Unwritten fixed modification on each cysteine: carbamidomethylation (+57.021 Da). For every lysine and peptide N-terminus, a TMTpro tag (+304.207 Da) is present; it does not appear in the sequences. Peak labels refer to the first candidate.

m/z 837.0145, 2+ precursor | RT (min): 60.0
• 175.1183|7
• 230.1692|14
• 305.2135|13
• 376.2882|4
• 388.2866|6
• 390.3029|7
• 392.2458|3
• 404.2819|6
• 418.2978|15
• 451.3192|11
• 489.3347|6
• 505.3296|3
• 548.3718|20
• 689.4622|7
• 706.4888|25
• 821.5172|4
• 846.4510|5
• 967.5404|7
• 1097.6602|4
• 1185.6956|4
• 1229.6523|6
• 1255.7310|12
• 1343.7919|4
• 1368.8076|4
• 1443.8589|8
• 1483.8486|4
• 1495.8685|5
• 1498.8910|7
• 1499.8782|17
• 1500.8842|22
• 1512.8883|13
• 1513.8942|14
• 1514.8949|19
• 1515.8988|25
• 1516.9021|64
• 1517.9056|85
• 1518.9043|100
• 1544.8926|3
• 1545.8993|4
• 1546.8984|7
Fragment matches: 706.4888: y3, 548.3718: a3, 418.2978: b1, 305.2135: intact tag, 1255.7310: y8, 967.5404: b6, 390.3029: a1, 689.4622: y3-NH3, 175.1183: y1, 489.3347: b2, 1097.6602: y6, 821.5172: y4
Assignment: LASYLDKVR, probability 0.99
Chemical formula: C64[13C]14H131N15[15N]4O20
Cleavages seen: 6 of 8

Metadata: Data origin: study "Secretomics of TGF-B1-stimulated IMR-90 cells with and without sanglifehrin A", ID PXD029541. The origin of the sample is Homo sapiens. Experimental condition: strain: IMR-90; material: lung fibroblast culture supernatant (secretome); method: TMT multiplexed, Orbitrap Fusion Lumos; extract: tryptic peptides. The proteins were cleaved with trypsin.